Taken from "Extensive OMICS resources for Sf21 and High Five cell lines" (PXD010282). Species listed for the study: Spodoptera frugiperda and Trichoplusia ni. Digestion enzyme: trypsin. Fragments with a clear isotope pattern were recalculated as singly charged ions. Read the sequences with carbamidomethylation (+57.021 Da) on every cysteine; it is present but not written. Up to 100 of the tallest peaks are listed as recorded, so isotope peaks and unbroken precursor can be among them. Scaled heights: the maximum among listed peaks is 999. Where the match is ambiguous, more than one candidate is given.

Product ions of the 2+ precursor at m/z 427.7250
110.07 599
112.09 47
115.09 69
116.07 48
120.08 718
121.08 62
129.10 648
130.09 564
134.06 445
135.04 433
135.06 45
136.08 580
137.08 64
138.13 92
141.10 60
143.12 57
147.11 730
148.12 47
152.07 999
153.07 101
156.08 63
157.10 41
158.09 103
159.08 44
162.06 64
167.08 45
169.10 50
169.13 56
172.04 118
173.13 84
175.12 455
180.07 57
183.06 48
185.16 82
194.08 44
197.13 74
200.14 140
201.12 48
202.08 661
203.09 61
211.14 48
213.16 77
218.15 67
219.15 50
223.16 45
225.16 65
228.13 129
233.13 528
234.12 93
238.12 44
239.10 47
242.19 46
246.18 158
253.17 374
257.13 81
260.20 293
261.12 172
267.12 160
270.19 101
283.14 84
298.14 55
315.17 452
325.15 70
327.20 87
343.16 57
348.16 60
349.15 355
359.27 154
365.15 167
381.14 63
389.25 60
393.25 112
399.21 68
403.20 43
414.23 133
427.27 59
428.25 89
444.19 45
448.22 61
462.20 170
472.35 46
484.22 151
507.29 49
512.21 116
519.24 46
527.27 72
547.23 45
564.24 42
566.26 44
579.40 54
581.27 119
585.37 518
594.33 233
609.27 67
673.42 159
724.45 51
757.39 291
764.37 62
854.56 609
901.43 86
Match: PYSNFVK
Posterior probability: 99%
Molecular formula: C41H59N9O11 | Monoisotopic mass: 853.4334 Da | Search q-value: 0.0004 | Order taken from the database: none
Matched peaks: [(147.11, "y1"), (120.08, "F immonium"), (129.10, "y1-H2O"), (136.08, "Y immonium"), (130.09, "y1-NH3"), (233.13, "a2"), (349.15, "internal SNF"), (757.39, "y6"), (594.33, "y5"), (261.12, "b2"), (462.20, "b4"), (365.15, "internal YSN"), (246.18, "y2"), (581.27, "a5"), (512.21, "internal YSNF"), (393.25, "y3"), (609.27, "b5"), (137.08, "Y immonium iso1"), (121.08, "F immonium iso1"), (448.22, "internal SNFV"), (348.16, "b3"), (507.29, "y4"), (148.12, "y1 iso1"), (444.19, "b4-H2O")]